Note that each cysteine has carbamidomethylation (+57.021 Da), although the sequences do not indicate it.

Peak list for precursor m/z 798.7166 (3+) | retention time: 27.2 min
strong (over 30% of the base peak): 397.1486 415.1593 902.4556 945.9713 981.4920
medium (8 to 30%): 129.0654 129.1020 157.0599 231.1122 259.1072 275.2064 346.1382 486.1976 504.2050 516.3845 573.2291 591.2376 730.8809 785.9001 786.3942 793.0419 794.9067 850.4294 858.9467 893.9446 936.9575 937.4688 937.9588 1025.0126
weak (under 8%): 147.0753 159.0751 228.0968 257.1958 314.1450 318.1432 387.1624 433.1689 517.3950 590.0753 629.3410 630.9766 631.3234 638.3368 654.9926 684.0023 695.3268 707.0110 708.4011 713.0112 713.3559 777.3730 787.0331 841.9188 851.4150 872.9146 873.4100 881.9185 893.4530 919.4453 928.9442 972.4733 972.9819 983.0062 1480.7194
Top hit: [Gln->pyro-Glu]-QFSSASSQQGQEEKEEDLKKK (confidence 99%)
Precursor error: -2.8 ppm; Bonds covered: 11 of 20; Source protein: Translation initiation factor eIF2B subunit gamma (EIF2B3, Q9NR50); Protein positions: 236-256; Species: Homo sapiens
What each peak is:
y2 275.2064
y4 516.3845
y10(2+) 638.3368
y12(2+) 730.8809
y13(2+) 794.9067
y14(2+) 858.9467
y15(2+) 902.4556
y16(2+) 945.9713
y17(2+) 981.4920
y18(2+) 1025.0126
b2 259.1072
b3 346.1382
b4 433.1689
b5 504.2050
b6 591.2376
y1-H2O 129.1020
y2-H2O 257.1958
y10-H2O(2+) 629.3410
y13-H2O(2+) 785.9001
y13-NH3(2+) 786.3942
y14-NH3(2+) 850.4294
y15-H2O(2+) 893.4530
y15-NH3(2+) 893.9446
y16-H2O(2+) 936.9575
y16-NH3(2+) 937.4688
y17-H2O(2+) 972.4733
y17-NH3(2+) 972.9819
b4-H2O 415.1593
b5-H2O 486.1976
b6-H2O 573.2291
a2 231.1122
a3 318.1432
parent-NH3(3+) 793.0419
int SA 159.0751
int QQG 314.1450

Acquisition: The sample analysed here came from Homo sapiens. Peptides were produced with trypsin as the protease. How were the ions fragmented? By HCD.